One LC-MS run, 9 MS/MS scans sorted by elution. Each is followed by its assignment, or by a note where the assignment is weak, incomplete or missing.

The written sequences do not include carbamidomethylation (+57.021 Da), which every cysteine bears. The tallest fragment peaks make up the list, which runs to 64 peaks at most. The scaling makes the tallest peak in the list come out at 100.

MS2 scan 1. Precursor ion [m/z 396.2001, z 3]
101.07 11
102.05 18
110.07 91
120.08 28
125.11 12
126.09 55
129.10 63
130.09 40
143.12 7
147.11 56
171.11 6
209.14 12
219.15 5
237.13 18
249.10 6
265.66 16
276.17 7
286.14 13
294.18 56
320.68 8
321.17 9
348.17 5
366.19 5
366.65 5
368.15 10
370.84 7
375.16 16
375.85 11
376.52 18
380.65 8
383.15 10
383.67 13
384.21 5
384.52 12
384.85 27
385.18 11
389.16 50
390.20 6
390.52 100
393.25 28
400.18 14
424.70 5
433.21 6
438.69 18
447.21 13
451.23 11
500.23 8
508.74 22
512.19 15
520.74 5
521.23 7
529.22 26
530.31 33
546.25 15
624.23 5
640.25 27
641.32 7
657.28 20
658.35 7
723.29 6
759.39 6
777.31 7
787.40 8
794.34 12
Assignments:
390.52 → p-NH3+++
110.07 → H immonium
129.10 → y1-H2O+
294.18 → y2+
147.11 → y1+
389.16 → b6-NH3++
130.09 → y1-NH3+
530.31 → y4+
393.25 → y3+
120.08 → F immonium
640.25 → b5-NH3+
529.22 → b4+
508.74 → y8++
657.28 → b5+
237.13 → int. HV
102.05 → E immonium
438.69 → b7-NH3++
265.66 → y4++
400.18 → b3+
286.14 → b2+
447.21 → b7++
794.34 → b6+
209.14 → int. HV-CO
451.23 → y7++
101.07 → Q immonium
383.15 → b3-NH3+
321.17 → y5-NH3++
787.40 → y6+
500.23 → y8-NH3++
143.12 → a1+
276.17 → y2-H2O+
777.31 → b6-NH3+
171.11 → b1+
390.20 → p-H2O+++
520.74 → b8++
First choice: (+42.01)-KDNEQHVFK (confidence 99%)
Backbone bonds with an ion: 8 of 8; Taxon: Homo sapiens

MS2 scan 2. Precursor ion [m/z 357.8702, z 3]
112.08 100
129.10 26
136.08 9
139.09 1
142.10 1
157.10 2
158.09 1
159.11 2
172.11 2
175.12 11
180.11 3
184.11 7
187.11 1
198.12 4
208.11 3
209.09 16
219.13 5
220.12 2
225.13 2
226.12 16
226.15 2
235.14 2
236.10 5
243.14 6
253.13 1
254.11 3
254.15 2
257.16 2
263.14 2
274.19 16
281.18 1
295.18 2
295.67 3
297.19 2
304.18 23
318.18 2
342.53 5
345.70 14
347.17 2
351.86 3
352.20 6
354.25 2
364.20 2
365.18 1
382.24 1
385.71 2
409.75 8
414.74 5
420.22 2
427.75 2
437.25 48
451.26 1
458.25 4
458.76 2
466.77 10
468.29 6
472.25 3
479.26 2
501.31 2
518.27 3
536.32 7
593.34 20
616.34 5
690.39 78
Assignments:
112.08 → a1+
690.39 → y6+
437.25 → y3+
129.10 → int. GV-CO
593.34 → y5+
226.12 → a2+
274.19 → y2+
345.70 → y6++
175.12 → y1+
466.77 → y8++
136.08 → Y immonium
409.75 → y7++
536.32 → y4+
352.20 → p-NH3+++
243.14 → int. NK
219.13 → y3++
236.10 → b2-H2O+
458.25 → y8-NH3++
351.86 → p-H2O+++
254.11 → b2+
518.27 → b5-H2O+
235.14 → int. VY-CO
257.16 → y2-NH3+
226.15 → int. KP
254.15 → int. PGV
479.26 → b4+
364.20 → b3-H2O+
263.14 → int. VY
318.18 → b6++
157.10 → int. GV
420.22 → y3-NH3+
158.09 → y1-NH3+
365.18 → b3-NH3+
First choice: (+42.01)-PNKPGVYVR (confidence 99%)
Backbone bonds with an ion: 8 of 8; Taxon: Homo sapiens

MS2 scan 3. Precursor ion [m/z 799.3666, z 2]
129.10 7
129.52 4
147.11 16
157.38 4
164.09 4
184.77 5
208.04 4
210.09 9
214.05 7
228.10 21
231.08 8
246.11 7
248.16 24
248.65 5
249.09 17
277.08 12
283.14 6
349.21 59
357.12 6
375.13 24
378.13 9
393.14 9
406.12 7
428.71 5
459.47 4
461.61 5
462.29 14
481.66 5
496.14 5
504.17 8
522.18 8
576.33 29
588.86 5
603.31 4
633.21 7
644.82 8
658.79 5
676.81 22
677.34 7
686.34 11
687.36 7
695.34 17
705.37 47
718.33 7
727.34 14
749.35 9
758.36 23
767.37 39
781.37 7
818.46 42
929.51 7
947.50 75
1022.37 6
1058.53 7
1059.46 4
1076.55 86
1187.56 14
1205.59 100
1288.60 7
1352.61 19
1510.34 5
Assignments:
1205.59 → y10+
1076.55 → y9+
947.50 → y8+
349.21 → y3+
705.37 → y6+
818.46 → y7+
767.37 → p-CH4SO++
576.33 → y5+
375.13 → b4-H2O+
248.16 → y2+
676.81 → y11++
228.10 → b3-H2O+
1352.61 → y11+
249.09 → int. TM(+15.99)
695.34 → y12-CH4SO++
147.11 → y1+
1187.56 → y10-H2O+
727.34 → y12++
462.29 → y4+
277.08 → int. M(+15.99)E
378.13 → int. TM(+15.99)E
393.14 → b4+
504.17 → b5-H2O+
522.18 → b5+
231.08 → int. TM(+15.99)-H2O
246.11 → b3+
718.33 → y12-H2O++
687.36 → y6-H2O+
129.10 → y1-H2O+
1058.53 → y9-H2O+
First choice: GSTM(+15.99)EEELENITTK (confidence 99%)
Backbone bonds with an ion: 12 of 13; Taxon: Homo sapiens

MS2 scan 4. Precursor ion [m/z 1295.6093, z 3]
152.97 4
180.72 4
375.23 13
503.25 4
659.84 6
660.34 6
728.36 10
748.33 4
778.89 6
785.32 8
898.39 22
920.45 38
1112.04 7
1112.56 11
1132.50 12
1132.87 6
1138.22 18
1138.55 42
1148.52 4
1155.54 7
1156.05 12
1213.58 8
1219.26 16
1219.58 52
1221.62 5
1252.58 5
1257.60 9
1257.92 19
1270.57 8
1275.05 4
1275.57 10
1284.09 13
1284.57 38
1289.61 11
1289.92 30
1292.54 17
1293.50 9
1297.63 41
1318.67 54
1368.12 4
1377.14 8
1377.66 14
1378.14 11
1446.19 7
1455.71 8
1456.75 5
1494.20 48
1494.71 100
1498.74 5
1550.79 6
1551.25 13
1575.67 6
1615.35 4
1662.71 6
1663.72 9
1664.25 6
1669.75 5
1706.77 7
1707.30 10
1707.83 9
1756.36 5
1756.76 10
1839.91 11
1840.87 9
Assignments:
1494.71 → y27++ M+1
1318.67 → y12+
1494.20 → y27++
920.45 → y16++
1289.92 → p-NH3+++
898.39 → b10+
1292.54 → b13+
1284.09 → b25++
375.23 → y3+
1132.50 → b12+
1289.61 → p-H2O+++
1839.91 → y16+
728.36 → y13++
1275.57 → b25-NH3++
1663.72 → b17+ M+1
1455.71 → y13+
1377.14 → y25++
785.32 → b9+
1112.04 → y20++
1575.67 → b16+
659.84 → y12++
1662.71 → b17+
778.89 → y14++
1221.62 → y11+
1275.05 → b25-H2O++
First choice: GGDGGEPSQLPHCPSVSPSAQPWTHPGQSQLFADLSR (confidence 90%)
Backbone bonds with an ion: 12 of 36; Taxon: Homo sapiens

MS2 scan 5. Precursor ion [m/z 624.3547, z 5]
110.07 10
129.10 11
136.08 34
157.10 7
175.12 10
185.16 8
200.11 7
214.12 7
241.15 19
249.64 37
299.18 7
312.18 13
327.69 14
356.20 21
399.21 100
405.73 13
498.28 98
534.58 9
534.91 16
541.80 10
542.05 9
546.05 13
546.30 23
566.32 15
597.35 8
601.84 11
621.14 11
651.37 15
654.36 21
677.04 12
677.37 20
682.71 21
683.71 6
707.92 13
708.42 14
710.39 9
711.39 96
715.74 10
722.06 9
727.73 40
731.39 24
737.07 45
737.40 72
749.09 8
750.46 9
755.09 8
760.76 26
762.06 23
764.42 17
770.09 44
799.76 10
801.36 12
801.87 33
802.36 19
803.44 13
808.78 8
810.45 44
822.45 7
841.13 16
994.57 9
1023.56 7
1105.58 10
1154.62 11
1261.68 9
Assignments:
399.21 → y3+
498.28 → y4+
711.39 → y7+
737.40 → b19+++ M+1
737.07 → b19+++
770.09 → b20+++
810.45 → y8+
249.64 → y4++
136.08 → Y immonium
356.20 → y7++
682.71 → b18+++
654.36 → y6+
841.13 → b23+++
566.32 → b10++
651.37 → b12++
708.42 → b13++ M+1
327.69 → y6++
707.92 → b13++
405.73 → y8++
312.18 → y2+
601.84 → b11++
1154.62 → b20++
129.10 → int. VG-CO
110.07 → H immonium
175.12 → y1+
750.46 → b7+
994.57 → b9+
597.35 → y5+
299.18 → y5++
1023.56 → b18++
157.10 → int. VG
200.11 → y3++
214.12 → int. VGG
First choice: QVRPIVGPFHAVLKLEM(+15.99)NYVVGGVVSHR (confidence 90%)
Backbone bonds with an ion: 16 of 27; Taxon: Homo sapiens

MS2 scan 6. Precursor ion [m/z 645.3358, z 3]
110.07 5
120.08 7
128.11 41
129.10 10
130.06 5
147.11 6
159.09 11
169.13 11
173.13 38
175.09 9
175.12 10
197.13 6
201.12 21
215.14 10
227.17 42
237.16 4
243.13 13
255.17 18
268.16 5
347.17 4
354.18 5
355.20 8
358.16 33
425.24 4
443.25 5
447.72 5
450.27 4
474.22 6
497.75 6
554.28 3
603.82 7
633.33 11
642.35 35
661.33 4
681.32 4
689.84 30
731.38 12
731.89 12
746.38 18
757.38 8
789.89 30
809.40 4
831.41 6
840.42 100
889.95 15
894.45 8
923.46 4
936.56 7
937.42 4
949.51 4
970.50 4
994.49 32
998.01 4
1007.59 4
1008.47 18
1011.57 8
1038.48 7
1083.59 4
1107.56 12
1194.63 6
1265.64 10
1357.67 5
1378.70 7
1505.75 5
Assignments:
840.42 → y16++
227.17 → a2+
128.11 → a1+
173.13 → int. VT-CO
642.35 → y6+
789.89 → y15++
689.84 → y13++
201.12 → int. VT
746.38 → y14++
1008.47 → y9+
255.17 → b2+
889.95 → y17++
1107.56 → y10+
169.13 → int. PV-CO
175.12 → y1+
757.38 → y7+
894.45 → y8+
1378.70 → y13+
603.82 → y11++
831.41 → y16-H2O++
197.13 → int. PV
443.25 → b4+
110.07 → H immonium
447.72 → y8++
237.16 → b2-H2O+
425.24 → b4-H2O+
661.33 → y12++
681.32 → y13-NH3++
347.17 → y3+
554.28 → y10++
First choice: (+42.01)-LVTSIGDVVNHDPVVGDR (confidence 99%)
Backbone bonds with an ion: 14 of 17; Taxon: Homo sapiens

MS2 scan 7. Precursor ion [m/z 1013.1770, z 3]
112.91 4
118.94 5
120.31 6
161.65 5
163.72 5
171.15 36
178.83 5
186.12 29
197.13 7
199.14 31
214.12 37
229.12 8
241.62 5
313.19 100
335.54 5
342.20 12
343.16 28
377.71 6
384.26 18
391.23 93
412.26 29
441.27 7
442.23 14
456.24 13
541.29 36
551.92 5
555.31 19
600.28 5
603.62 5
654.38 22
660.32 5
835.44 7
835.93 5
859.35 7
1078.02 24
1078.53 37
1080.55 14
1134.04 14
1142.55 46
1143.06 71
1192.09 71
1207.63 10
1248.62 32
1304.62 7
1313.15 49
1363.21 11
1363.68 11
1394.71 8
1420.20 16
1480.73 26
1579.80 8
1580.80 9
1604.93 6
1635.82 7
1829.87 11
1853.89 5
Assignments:
313.19 → b3+
391.23 → y3+
1192.09 → y21++
1143.06 → y20++ M+1
1313.15 → y23++
1142.55 → y20++
1078.53 → y19++ M+1
214.12 → int. VN
541.29 → b5+
171.15 → a2+
1248.62 → y22++
199.14 → b2+
186.12 → int. VN-CO
412.26 → b4+
343.16 → int. NVE
1480.73 → y13+
1078.02 → y19++
654.38 → b6+
384.26 → a4+
442.23 → int. VNVE
1134.04 → y20-NH3++
456.24 → int. NVEI
342.20 → int. VEI
1363.68 → b25-NH3++
1829.87 → y16+
1207.63 → b11+
1580.80 → y14+ M+1
1579.80 → y14+
229.12 → int. VE
835.44 → y7-H2O+
1304.62 → y23-NH3++
197.13 → int. PV
660.32 → y11-NH3++
First choice: VVNVEIVEEPVSYVSGEKPEEFSVPFK selected as M+1 (confidence 90%)
Backbone bonds with an ion: 11 of 26; Taxon: Homo sapiens

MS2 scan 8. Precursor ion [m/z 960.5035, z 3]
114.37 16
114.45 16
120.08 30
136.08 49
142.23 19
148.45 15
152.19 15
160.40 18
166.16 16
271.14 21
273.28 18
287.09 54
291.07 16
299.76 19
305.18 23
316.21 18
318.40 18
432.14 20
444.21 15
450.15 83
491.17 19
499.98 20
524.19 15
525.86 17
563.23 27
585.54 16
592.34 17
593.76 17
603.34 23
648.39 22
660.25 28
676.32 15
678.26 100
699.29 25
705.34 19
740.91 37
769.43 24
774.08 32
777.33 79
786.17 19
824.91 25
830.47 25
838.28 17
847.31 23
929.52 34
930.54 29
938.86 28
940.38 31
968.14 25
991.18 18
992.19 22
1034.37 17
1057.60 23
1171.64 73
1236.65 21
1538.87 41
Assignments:
678.26 → b5+
450.15 → b3+
777.33 → b6+
1171.64 → y11+
287.09 → b2+
136.08 → Y immonium
940.38 → b7+
120.08 → F immonium
660.25 → b5-H2O+
563.23 → b4+
830.47 → y8+
769.43 → y15++
603.34 → y6+
1057.60 → y10+
305.18 → y3+
432.14 → b3-H2O+
First choice: (+42.01)-EDYLDVYVFGVGPLVNQVNINALASK (confidence 90%)
Backbone bonds with an ion: 12 of 25; Taxon: Homo sapiens

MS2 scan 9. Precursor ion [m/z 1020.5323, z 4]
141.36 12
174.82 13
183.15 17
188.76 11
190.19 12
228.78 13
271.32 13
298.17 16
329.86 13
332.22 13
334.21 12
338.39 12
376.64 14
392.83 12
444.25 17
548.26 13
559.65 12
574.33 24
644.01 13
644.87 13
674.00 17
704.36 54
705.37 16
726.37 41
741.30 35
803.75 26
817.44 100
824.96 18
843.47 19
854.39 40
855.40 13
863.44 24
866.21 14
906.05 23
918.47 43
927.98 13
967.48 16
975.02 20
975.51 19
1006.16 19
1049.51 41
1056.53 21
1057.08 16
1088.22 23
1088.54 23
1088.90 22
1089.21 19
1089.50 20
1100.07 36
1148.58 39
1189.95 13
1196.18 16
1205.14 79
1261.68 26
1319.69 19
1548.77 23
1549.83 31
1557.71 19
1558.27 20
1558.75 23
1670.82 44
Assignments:
817.44 → b7+
1205.14 → y22++
704.36 → b6+
1670.82 → b15+
918.47 → y17++
726.37 → y7+
1049.51 → y9+
1148.58 → y10+
1100.07 → y20++
803.75 → y22+++
1261.68 → y11+
863.44 → y8+
1088.22 → y30+++
1056.53 → y19++
975.02 → y18++
975.51 → b18-H2O++
1557.71 → b14+
444.25 → y4+
298.17 → int. PIS
First choice: DKAEFILPN(+0.98)GQEVDLPISYLTSVSSLIVWHPANPAEK (confidence 70%) / DKAEFILPNGQ(+0.98)EVDLPISYLTSVSSLIVWHPANPAEK (confidence 10%) / DKAEFILPNGQEVDLPISYLTSVSSLIVWHPANPAEK selected as M+1 (confidence 5%)
Taxon: Homo sapiens

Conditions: Taxon: Homo sapiens. Digestion: trypsin. For these spectra the fragmentation method was HCD.